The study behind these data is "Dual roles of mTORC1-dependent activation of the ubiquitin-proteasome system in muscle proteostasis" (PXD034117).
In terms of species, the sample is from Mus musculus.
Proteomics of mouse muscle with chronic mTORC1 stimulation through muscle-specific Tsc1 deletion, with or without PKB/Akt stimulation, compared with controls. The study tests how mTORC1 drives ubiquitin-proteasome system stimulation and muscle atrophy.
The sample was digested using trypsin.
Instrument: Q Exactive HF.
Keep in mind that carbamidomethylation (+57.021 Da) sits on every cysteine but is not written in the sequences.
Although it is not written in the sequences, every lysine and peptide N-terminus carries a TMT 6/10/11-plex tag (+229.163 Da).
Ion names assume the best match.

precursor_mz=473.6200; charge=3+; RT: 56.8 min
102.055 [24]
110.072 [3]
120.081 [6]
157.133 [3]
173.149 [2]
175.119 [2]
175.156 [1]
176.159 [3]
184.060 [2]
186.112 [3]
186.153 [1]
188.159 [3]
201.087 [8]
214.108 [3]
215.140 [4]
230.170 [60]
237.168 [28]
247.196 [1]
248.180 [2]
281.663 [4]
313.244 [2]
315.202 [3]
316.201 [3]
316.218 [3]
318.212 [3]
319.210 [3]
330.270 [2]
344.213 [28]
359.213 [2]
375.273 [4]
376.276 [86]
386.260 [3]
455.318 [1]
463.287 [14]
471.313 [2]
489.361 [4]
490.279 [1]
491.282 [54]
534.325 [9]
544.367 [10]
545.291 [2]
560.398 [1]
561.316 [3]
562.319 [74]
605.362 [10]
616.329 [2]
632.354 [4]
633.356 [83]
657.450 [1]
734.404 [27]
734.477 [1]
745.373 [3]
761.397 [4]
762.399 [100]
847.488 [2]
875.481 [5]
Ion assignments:
  376.276 y1
  237.168 y2(2+)
  544.367 y3
  657.450 y4
  344.213 b1
  491.282 b2
  562.319 b3
  633.356 b4
  762.399 b5
  875.481 b6
  455.318 y2-H2O
  545.291 b3-NH3
  616.329 b4-NH3
  745.373 b5-NH3
  316.218 a1
  463.287 a2
  534.325 a3
  605.362 a4
  734.404 a5
  847.488 a6
  201.087 internal AE
  102.055 immonium E
  120.081 immonium F
  230.170 tag ion
Sequence: NFAAELAPK
Reliability: confident, 99%
Alternative assignments: none found
Explained intensity: 89%; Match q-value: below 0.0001; Source protein: Dehydrogenase/reductase SDR family member 4 (Dhrs4, Q99LB2); Organism: Mus musculus; Measured neutral mass: 1417.838 Da; Stretches of unproven order: none